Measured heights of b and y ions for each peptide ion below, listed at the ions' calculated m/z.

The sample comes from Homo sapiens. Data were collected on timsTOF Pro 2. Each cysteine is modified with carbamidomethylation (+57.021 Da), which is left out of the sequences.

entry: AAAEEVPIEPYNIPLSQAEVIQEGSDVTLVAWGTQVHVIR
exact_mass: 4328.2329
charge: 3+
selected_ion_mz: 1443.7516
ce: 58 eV
mz: [472.204,571.272,623.399,910.452,1170.568,1397.695]
height: [739,644,696,1000,565,217]
annotation: ["b5","b6","y5","b9","b11","b13"]

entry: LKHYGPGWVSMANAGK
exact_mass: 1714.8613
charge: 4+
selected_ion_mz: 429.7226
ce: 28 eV
mz: [204.134,275.171,379.245,389.200,389.214,460.251,470.245,542.309,591.292,599.330,669.319,678.324,696.383,753.404,785.385,939.484]
height: [750,696,729,1000,729,426,939,500,399,595,446,554,61,351,68,534]
annotation: ["y2","y3","b3","y8++","y4","y5","b8++","b4","y6","b5","y13++","y7","b6","b7","b15++","b8"]

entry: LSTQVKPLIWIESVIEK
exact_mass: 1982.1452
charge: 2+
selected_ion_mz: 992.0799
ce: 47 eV
mz: [276.155,389.239,430.230,529.298,575.340,657.393,754.446,817.467,867.530,980.614,1003.546,1166.693,1279.777,1326.767,1454.862]
height: [723,741,759,411,589,786,438,1000,518,706,375,473,366,107,375]
annotation: ["y2","y3","b4","b5","y5","b6","b7","y7","b8","b9","y8","b10","b11","y11","y12"]

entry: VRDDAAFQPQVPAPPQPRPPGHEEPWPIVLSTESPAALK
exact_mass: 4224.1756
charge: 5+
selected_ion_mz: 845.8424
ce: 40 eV
mz: [452.220,486.231,499.324,557.268,558.319,564.775,614.309,628.305,715.398,775.373,795.407,816.446,859.436,903.432,903.478,1000.485,1016.562,1034.540,1115.631,1128.543,1227.612,1309.149,1325.767,1367.222,1415.748,1499.793,1511.847]
height: [897,627,683,587,428,389,603,444,460,802,730,698,762,667,571,635,786,1000,683,532,603,643,730,365,929,563,508]
annotation: ["b8++","b4","y5","b5","y11++","b10++","b11++","b6","y7","b7","b15++","y8","b16++","b8","y9","b9","y10","b19++","y11","b10","b11","b24++","y13","y25++","y26++","y28++","y14"]

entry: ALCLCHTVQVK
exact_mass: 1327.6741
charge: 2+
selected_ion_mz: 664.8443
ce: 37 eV
mz: [345.159,473.308,574.356,871.445,955.449,1083.507,1144.560]
height: [739,1000,924,370,913,598,261]
annotation: ["b3","y4","y5","y7","b8","b9","y9"]

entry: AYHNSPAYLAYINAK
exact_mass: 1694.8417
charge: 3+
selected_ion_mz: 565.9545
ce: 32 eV
mz: [332.193,335.651,340.192,371.169,372.167,445.277,486.210,573.242,608.340,670.294,679.377,741.331,792.461,904.395,955.525,1017.479,1026.562,1088.516,1123.615]
height: [201,396,299,363,255,241,263,536,360,273,1000,417,162,611,72,144,277,201,219]
annotation: ["y3","b6++","y6++","b7++","b3","y4","b4","b5","y5","b6","y6","b7","y7","b8","y8","b9","y9","b10","y10"]

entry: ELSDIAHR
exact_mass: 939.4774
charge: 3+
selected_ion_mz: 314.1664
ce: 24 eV
mz: [248.653,312.178,349.683,383.215,496.299,611.326,698.358]
height: [243,347,490,942,826,487,1000]
annotation: ["y4++","y2","y6++","y3","y4","y5","y6"]

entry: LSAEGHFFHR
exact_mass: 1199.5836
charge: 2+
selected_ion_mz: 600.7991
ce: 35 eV
mz: [312.178,459.246,595.283,606.315,742.352,743.374,800.395,889.420,929.438,1000.475,1087.507]
height: [914,893,1000,893,108,946,559,624,968,613,409]
annotation: ["y2","y3","b6","y4","b7","y5","y6","b8","y7","y8","y9"]

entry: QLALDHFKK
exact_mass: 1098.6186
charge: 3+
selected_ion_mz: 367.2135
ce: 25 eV
mz: [337.685,394.227,422.276,429.745,477.264,486.287,559.335,674.362,787.446,858.483]
height: [678,1000,487,724,783,665,559,506,415,553]
annotation: ["y5++","y6++","y3","y7++","b8++","y8++","y4","y5","y6","y7"]

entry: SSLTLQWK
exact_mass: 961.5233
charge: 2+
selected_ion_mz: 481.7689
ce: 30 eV
mz: [288.155,333.192,461.251,502.287,574.335,675.382,788.466,875.499]
height: [173,256,248,274,1000,650,542,192]
annotation: ["b3","y2","y3","b5","y4","y5","y6","y7"]

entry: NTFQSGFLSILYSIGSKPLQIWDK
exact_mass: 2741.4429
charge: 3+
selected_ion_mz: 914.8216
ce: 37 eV
mz: [448.219,491.225,578.257,782.347,899.499,924.517,971.009,981.059,1083.104,1126.620,1190.649,1314.707]
height: [740,930,600,880,800,330,90,1000,200,950,880,420]
annotation: ["y3","b4","b5","b7","y7","y16++","b18++","y17++","y19++","y20++","y21++","y23++"]

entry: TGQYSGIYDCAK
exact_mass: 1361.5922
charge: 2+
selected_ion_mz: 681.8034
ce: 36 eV
mz: [287.135,493.208,537.230,656.271,826.376,913.408,1076.472]
height: [649,216,627,545,1000,552,366]
annotation: ["b3","y4","b5","y5","y7","y8","y9"]